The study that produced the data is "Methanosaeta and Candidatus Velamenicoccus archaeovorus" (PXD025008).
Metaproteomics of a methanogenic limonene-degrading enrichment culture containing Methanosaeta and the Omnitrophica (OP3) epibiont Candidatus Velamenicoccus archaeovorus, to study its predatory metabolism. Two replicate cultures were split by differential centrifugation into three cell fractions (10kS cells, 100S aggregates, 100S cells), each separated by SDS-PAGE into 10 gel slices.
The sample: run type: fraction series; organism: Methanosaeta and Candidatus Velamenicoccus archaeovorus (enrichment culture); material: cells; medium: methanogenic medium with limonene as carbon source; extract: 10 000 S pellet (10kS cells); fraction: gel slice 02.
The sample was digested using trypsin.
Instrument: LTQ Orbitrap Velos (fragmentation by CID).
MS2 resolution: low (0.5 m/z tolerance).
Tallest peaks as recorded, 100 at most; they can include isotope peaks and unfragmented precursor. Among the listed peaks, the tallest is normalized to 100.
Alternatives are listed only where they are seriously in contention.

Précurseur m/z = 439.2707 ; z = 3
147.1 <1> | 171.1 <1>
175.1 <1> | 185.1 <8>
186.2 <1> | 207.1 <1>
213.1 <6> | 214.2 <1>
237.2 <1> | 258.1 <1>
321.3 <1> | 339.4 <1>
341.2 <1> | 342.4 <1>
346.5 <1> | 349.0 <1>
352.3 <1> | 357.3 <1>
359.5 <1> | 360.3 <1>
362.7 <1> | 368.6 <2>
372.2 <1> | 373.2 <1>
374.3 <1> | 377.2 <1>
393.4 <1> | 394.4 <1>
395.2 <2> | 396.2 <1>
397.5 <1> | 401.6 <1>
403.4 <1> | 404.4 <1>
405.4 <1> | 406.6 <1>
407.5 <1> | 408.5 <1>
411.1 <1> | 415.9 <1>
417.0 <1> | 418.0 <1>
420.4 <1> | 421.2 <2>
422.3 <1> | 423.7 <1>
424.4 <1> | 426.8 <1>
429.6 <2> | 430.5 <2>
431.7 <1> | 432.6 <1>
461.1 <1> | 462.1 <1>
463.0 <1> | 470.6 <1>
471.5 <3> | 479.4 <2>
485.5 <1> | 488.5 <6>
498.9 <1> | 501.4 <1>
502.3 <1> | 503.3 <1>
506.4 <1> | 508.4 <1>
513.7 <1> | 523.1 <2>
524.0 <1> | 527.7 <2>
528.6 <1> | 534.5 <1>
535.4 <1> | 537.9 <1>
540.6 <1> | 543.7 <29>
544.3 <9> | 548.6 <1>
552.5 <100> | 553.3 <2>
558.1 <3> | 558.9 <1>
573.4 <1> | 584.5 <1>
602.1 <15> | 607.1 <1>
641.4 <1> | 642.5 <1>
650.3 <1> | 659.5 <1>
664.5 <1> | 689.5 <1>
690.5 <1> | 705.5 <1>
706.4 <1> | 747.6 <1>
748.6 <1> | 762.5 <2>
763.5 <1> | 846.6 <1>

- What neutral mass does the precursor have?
  Neutral mass: 1314.790 Da; formula: (m/z − 1.00728) × 3.

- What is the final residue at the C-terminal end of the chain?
  K, that is, lysine.

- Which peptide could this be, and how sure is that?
  LVQEVYVKPIK
P(correct): 99%

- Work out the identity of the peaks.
  185.1 = a2; 213.1 = b2; 471.5 = b8-H2O^2+; 488.5 = y8^2+; 543.7 = y9-H2O^2+ or y9-NH3^2+; 552.5 = y9^2+; 602.1 = y10^2+

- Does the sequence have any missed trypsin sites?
  Zero missed sites.